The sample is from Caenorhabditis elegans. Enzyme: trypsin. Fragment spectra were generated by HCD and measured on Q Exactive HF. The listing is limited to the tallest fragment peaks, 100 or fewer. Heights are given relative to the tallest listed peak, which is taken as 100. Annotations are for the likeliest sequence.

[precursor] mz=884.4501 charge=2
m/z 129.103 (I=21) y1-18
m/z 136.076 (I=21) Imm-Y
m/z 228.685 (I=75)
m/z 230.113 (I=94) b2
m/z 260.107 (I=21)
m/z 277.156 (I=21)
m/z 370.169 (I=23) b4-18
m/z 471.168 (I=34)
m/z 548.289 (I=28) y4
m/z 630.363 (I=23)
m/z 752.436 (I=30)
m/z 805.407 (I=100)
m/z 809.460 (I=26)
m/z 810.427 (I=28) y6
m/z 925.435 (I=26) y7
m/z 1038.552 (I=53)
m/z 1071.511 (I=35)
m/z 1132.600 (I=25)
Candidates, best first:
  TQSAQTILDYVC(cam)QLK (confidence 90%)
Mods: carbamidomethylation on C12 | Calculated monoisotopic mass: 1766.8873 Da | Intensity explained: 35% | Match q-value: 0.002 | Order not shown by the fragments: T1-Q2, S3-L8, Y10-V11, C12-K15